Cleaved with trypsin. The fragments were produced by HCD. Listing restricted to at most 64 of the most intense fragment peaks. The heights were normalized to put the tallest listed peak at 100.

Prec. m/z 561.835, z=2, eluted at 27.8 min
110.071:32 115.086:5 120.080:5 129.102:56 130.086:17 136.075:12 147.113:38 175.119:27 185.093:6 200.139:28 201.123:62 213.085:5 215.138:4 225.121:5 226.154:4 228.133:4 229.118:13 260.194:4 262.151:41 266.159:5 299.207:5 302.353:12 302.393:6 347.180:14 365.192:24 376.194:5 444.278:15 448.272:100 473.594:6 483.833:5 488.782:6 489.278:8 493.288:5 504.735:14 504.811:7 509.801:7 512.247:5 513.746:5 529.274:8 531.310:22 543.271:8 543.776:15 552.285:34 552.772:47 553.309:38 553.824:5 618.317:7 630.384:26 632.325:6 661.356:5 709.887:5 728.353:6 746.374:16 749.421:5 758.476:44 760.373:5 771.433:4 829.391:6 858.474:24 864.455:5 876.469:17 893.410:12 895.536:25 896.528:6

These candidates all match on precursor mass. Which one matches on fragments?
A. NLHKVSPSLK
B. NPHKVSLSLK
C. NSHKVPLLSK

Choice A (NLHKVSPSLK). Match counts for b and y ions: 14 for A, 4 for B and 3 for C.

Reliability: 99%
Peak annotations: 147.113 is y1, 260.194 is y2, 444.278 is y4, 531.310 is y5, 266.159 is y5++, 630.384 is y6, 758.476 is y7, 895.536 is y8, 448.272 is y8++, 504.811 is y9++, 228.133 is b2, 365.192 is b3, 493.288 is b4, 488.782 is b9++, 129.102 is y1-H2O, 130.086 is y1-NH3, 347.180 is b3-H2O, 200.139 is a2, 185.093 is internal-SP, 201.123 is internal-SL, 110.071 is H immonium